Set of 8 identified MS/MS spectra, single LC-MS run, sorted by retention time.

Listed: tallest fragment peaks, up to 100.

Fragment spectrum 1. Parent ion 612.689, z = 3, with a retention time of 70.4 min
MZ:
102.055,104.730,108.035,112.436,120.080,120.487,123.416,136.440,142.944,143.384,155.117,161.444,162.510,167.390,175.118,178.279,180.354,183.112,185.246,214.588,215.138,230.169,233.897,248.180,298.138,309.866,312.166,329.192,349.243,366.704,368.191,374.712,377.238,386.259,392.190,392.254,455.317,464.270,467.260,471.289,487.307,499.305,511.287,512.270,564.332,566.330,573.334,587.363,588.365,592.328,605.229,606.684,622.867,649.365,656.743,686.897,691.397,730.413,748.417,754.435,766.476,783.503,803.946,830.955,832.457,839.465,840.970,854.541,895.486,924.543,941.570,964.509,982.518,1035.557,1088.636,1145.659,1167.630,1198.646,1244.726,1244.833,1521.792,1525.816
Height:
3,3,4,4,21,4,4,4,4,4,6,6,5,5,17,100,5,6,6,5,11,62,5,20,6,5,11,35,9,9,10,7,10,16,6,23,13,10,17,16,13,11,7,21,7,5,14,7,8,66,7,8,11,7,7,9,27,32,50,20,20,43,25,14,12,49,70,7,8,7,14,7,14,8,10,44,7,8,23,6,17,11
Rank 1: [+229.1629]-FSQVGFSAPK[+229.1629]PGR
How sure: confident, 99%
Intensity explained: 52% | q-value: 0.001
Peak identities: 120.080 (Imm-F) | 175.118 (y1+) | 230.169 (tag ion) | 312.166 (y3-NH3+) | 329.192 (y3+) | 349.243 (a1+) | 377.238 (b1+) | 392.254 (y5++) | 455.317 (int. PK[+229.1629]) | 464.270 (b2+) | 471.289 (y7++) | 564.332 (a3+) | 573.334 (y9++) | 592.328 (b3+) | 606.684 (parent-H2O+++) | 622.867 (y10++) | 686.897 (y11++) | 691.397 (b4+) | 730.413 (y12++) | 748.417 (b5+) | 754.435 (b10++) | 766.476 (y5-NH3+) | 783.503 (y5+) | 854.541 (y6+) | 895.486 (b6+) | 924.543 (y7-NH3+) | 941.570 (y7+) | 964.509 (b7-H2O+) | 982.518 (b7+) | 1088.636 (y8+) | 1145.659 (y9+) | 1244.726 (y10+)

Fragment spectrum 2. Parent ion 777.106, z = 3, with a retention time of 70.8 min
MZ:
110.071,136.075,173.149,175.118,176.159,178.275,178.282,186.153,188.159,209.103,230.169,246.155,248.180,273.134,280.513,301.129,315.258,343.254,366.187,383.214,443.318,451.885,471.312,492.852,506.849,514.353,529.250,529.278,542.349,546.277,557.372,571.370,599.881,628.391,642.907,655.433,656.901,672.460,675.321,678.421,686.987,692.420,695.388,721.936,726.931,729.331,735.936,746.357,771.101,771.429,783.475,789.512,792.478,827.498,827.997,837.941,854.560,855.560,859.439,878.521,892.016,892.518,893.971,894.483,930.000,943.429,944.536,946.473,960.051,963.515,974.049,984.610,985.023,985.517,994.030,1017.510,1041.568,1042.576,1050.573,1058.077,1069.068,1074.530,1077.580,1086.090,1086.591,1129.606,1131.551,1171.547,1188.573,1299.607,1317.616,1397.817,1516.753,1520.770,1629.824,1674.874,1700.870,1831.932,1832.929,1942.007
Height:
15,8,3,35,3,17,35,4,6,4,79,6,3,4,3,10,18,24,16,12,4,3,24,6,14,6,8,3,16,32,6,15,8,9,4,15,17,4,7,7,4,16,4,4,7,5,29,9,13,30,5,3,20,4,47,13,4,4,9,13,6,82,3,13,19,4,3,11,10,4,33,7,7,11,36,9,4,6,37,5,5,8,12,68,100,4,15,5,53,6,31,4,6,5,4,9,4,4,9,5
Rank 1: [+229.1629]-LQALK[+229.1629]EGGGASLAEYHAR
How sure: confident, 99%
Intensity explained: 68% | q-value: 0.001
Peak identities: 110.071 (Imm-H) | 136.075 (Imm-Y) | 175.118 (y1+) | 209.103 (int. HA) | 230.169 (tag ion) | 246.155 (y2+) | 273.134 (int. YH-CO) | 301.129 (int. YH) | 315.258 (a1+) | 343.254 (b1+) | 366.187 (y3-NH3+) | 383.214 (y3+) | 443.318 (a2+) | 471.312 (b2+) | 506.849 (b5++) | 514.353 (a3+) | 529.250 (y4-NH3+) | 542.349 (b3+) | 546.277 (y4+) | 571.370 (b6++) | 599.881 (b7++) | 628.391 (b8++) | 655.433 (b4+) | 656.901 (b9++) | 675.321 (y5+) | 692.420 (b10++) | 726.931 (b11-H2O++) | 729.331 (y6-NH3+) | 735.936 (b11++) | 746.357 (y6+) | 771.101 (parent-H2O+++) | 771.429 (parent-NH3+++) | 783.475 (b12-H2O++) | 792.478 (b12++) | 827.997 (b13++) | 837.941 (y14++) | 859.439 (y7+) | 892.518 (b14++) | 894.483 (y15++) | 930.000 (y16++) | 946.473 (y8+) | 974.049 (b15++) | 985.023 (y17-H2O++) | 985.517 (y17-NH3++) | 994.030 (y17++) | 1017.510 (y9+) | 1042.576 (b16++) | 1074.530 (y10+) | 1131.551 (y11+) | 1171.547 (y12-NH3+) | 1188.573 (y12+) | 1299.607 (y13-H2O+) | 1317.616 (y13+) | 1674.874 (y14+)

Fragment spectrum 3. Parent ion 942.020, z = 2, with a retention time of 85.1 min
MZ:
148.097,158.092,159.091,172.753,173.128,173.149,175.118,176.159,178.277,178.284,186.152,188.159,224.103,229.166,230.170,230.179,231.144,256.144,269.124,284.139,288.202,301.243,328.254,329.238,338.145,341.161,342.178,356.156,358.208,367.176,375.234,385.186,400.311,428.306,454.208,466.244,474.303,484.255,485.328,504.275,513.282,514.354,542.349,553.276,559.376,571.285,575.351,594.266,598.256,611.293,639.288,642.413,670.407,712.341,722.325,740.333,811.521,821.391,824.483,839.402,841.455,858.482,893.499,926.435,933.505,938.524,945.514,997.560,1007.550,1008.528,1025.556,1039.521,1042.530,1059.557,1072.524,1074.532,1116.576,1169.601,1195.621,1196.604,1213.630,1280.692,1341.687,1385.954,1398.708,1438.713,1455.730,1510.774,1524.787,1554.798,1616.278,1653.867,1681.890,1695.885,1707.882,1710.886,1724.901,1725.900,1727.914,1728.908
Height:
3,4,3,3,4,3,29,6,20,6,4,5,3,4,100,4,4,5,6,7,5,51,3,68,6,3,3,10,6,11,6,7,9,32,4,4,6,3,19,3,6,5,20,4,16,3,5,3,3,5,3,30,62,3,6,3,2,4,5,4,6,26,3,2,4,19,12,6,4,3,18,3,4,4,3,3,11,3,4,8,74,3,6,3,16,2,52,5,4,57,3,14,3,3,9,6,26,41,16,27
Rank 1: [+229.1629]-VVGGQPGNSPWTVSLR
How sure: confident, 99%
Intensity explained: 72% | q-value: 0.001
Peak identities: 158.092 (y1-NH3+) | 159.091 (Imm-W) | 175.118 (y1+) | 230.170 (tag ion) | 256.144 (int. PW-CO) | 269.124 (int. PGN) | 284.139 (int. PW) | 288.202 (y2+) | 301.243 (a1+) | 329.238 (b1+) | 342.178 (int. VGGQ) | 356.156 (int. PGNS) | 358.208 (y3-NH3+) | 367.176 (int. PWT-H2O) | 375.234 (y3+) | 385.186 (int. PWT) | 400.311 (a2+) | 428.306 (b2+) | 474.303 (y4+) | 484.255 (int. PWTV) | 485.328 (b3+) | 514.354 (a4+) | 542.349 (b4+) | 571.285 (int. PWTVS) | 575.351 (y5+) | 639.288 (int. PGNSPW) | 642.413 (a5+) | 670.407 (b5+) | 824.483 (b7+) | 841.455 (y7-NH3+) | 858.482 (y7+) | 933.505 (parent-NH3++) | 938.524 (b8+) | 945.514 (y8+) | 997.560 (a9+) | 1007.550 (b9-H2O+) | 1008.528 (b9-NH3+) | 1025.556 (b9+) | 1042.530 (y9-NH3+) | 1059.557 (y9+) | 1116.576 (y10+) | 1195.621 (y11-H2O+) | 1196.604 (y11-NH3+) | 1213.630 (y11+) | 1341.687 (y12+) | 1398.708 (y13+) | 1438.713 (y14-NH3+) | 1455.730 (y14+) | 1554.798 (y15+)

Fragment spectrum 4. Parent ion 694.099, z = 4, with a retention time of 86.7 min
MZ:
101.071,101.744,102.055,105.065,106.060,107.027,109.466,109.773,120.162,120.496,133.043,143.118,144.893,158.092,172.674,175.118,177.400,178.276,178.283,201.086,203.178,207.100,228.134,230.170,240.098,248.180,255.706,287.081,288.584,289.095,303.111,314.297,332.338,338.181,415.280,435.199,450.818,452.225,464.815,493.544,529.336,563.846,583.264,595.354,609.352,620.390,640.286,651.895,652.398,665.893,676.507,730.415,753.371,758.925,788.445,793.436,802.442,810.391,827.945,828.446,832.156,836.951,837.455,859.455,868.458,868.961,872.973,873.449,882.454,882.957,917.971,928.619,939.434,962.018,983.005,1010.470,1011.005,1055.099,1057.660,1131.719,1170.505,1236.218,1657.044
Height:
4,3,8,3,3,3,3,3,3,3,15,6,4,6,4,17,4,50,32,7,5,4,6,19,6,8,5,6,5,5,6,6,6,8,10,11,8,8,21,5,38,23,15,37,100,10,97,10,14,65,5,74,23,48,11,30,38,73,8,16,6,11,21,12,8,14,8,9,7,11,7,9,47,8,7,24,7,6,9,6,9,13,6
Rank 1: [+229.1629]-EK[+229.1629]LVEC[+57.0215]LEGSC[+57.0215]AEGLGMNYR
How sure: confident, 98%
Intensity explained: 66% | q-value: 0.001
Peak identities: 102.055 (Imm-E) | 133.043 (Imm-C(cam)) | 158.092 (y1-NH3+) | 175.118 (y1+) | 201.086 (int. AE) | 228.134 (int. GLG) | 230.170 (tag ion) | 303.111 (int. GMN) | 338.181 (y2+) | 415.280 (b3++) | 435.199 (y3-NH3+) | 452.225 (y3+) | 464.815 (b4++) | 529.336 (b5++) | 583.264 (y4+) | 609.352 (b6++) | 640.286 (y5+) | 665.893 (b7++) | 730.415 (b8++) | 753.371 (y6+) | 758.925 (b9++) | 793.436 (b10-H2O++) | 802.442 (b10++) | 810.391 (y7+) | 873.449 (b11-H2O++) | 882.454 (b11++) | 882.957 (b11++ M+1) | 917.971 (b12++) | 928.619 (b4+) | 939.434 (y8+) | 1010.470 (y9+) | 1011.005 (b14++) | 1057.660 (b5+) | 1170.505 (y10+)

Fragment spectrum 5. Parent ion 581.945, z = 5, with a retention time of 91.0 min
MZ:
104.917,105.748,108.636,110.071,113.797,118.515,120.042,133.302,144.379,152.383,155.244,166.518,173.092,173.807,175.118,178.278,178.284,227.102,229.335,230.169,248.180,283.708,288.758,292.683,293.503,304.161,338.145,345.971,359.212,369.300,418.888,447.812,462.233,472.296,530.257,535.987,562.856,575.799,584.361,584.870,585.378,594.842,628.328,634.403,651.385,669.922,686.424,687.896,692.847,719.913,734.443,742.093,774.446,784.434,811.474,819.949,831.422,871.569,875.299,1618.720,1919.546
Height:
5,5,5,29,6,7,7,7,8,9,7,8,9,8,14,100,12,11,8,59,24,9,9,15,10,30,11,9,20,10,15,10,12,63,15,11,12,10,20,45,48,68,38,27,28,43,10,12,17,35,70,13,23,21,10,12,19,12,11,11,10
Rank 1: [+229.1629]-EIIPEK[+229.1629]VAEHLK[+229.1629]SITPEER
How sure: confident, 99%
Intensity explained: 60% | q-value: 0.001
Peak identities: 110.071 (Imm-H) | 175.118 (y1+) | 227.102 (int. PE) | 230.169 (tag ion) | 304.161 (y2+) | 338.145 (int. AEH) | 359.212 (b1+) | 472.296 (b2+) | 530.257 (y4+) | 584.361 (int. PEK[+229.1629]) | 584.870 (b6++) | 585.378 (b3+) | 594.842 (y8++) | 634.403 (b7++) | 651.385 (y9++) | 669.922 (b8++) | 719.913 (y10++) | 734.443 (b9++) | 742.093 (y15+++) | 774.446 (y16+++) | 784.434 (y11++) | 811.474 (b5+) | 819.949 (y12++) | 831.422 (y7+)

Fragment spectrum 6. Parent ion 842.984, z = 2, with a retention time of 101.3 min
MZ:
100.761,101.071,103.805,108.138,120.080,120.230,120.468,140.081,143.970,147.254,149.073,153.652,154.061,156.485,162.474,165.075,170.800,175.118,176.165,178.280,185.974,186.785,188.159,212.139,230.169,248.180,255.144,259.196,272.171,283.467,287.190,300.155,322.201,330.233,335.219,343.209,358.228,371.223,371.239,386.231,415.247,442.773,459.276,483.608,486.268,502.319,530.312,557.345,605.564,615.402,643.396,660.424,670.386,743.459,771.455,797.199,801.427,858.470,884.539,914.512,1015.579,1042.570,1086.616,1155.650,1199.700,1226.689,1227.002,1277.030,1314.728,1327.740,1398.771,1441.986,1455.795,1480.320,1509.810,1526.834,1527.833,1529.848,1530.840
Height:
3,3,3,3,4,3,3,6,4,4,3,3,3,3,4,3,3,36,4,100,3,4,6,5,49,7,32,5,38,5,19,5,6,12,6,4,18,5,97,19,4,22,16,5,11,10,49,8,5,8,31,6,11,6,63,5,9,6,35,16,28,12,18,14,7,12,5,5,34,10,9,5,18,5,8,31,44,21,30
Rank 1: [+229.1629]-GATALQLMAIDVPR
How sure: confident, 99%
Intensity explained: 61% | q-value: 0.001
Peak identities: 101.071 (Imm-Q) | 175.118 (y1+) | 230.169 (tag ion) | 255.144 (y2-NH3+) | 259.196 (a1+) | 272.171 (y2+) | 287.190 (b1+) | 300.155 (int. AID) | 330.233 (a2+) | 358.228 (b2+) | 371.239 (y3+) | 459.276 (b3+) | 486.268 (y4+) | 502.319 (a4+) | 530.312 (b4+) | 615.402 (a5+) | 643.396 (b5+) | 670.386 (y6+) | 743.459 (a6+) | 771.455 (b6+) | 801.427 (y7+) | 884.539 (b7+) | 914.512 (y8+) | 1015.579 (b8+) | 1042.570 (y9+) | 1086.616 (b9+) | 1155.650 (y10+) | 1199.700 (b10+) | 1226.689 (y11+) | 1314.728 (b11+) | 1327.740 (y12+) | 1398.771 (y13+)

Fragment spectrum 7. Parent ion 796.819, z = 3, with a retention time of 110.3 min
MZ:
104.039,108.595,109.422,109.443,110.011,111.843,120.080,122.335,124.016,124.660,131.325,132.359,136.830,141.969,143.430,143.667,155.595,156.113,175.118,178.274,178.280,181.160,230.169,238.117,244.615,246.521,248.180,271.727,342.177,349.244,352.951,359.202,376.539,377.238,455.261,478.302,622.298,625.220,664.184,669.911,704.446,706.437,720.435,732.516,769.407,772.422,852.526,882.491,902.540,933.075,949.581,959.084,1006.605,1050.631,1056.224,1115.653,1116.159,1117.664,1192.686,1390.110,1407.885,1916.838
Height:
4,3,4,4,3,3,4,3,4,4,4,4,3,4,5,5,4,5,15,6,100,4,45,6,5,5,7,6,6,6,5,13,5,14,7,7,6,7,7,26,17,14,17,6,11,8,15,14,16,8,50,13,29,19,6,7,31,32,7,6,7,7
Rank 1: [+229.1629]-FFGTSIVK[+229.1629]TPPGILLPSR
How sure: confident, 99%
Intensity explained: 50% | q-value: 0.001
Peak identities: 120.080 (Imm-F) | 175.118 (y1+) | 230.169 (tag ion) | 342.177 (y3-NH3+) | 349.244 (a1+) | 359.202 (y3+) | 377.238 (b1+) | 455.261 (y4-NH3+) | 478.302 (int. PPGIL) | 669.911 (b8++) | 704.446 (y11++) | 720.435 (b9++) | 769.407 (b5+) | 852.526 (y8+) | 882.491 (b6+) | 902.540 (b13++) | 933.075 (y16++) | 949.581 (y9+) | 959.084 (b14++) | 1006.605 (y17++) | 1050.631 (y10+) | 1407.885 (y11+)

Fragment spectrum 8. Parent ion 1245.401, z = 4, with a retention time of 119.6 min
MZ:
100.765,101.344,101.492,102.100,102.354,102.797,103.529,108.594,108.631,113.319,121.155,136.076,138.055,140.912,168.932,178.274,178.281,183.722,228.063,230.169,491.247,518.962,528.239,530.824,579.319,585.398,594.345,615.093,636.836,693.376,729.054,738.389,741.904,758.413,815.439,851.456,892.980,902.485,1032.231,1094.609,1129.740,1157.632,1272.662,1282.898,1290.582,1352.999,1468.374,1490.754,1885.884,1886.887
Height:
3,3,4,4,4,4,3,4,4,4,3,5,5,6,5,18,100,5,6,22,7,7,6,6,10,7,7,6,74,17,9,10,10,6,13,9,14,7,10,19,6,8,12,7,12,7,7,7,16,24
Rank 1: [+229.1629]-TC[+57.0215]PK[+229.1629]PDDIPFATVVPLK[+229.1629]TFYDPGEQIAYTC[+57.0215]QPGYVFR
How sure: probable, 90%
Intensity explained: 42% | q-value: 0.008
Peak identities: 136.076 (Imm-Y) | 230.169 (tag ion) | 491.247 (b2+) | 579.319 (b6++) | 636.836 (b7++) | 693.376 (b8++) | 738.389 (y6+) | 741.904 (b9++) | 815.439 (b10++) | 1157.632 (b6+) | 1272.662 (b7+) | 1290.582 (y10+) | 1885.884 (y16+) | 1886.887 (y16+ M+1)

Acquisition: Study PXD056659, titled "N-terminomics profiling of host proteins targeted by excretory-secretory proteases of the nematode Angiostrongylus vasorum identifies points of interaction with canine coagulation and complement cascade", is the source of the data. Species in the dataset: Canis lupus familiaris and Angiostrongylus vasorum. ProteoMiner enrichment, reduction/alkylation, TMT10plex N-terminal labelling, pooling, trypsin digestion, HPG-ALD polymer negative selection (TAILS), C18 cleanup; nanoLC C18 Orbitrap Fusion Lumos DDA, HCD, positive mode. Sample conditions: material: plasma (citrate); health: healthy; tmt channels: Angiostrongylus vasorum ESP-treated and PBS control, 5 dogs each; extract: post-polymer N-terminal peptides (TAILS). The digest was prepared with trypsin. MS2 spectra: HCD, acquired on Orbitrap Fusion Lumos.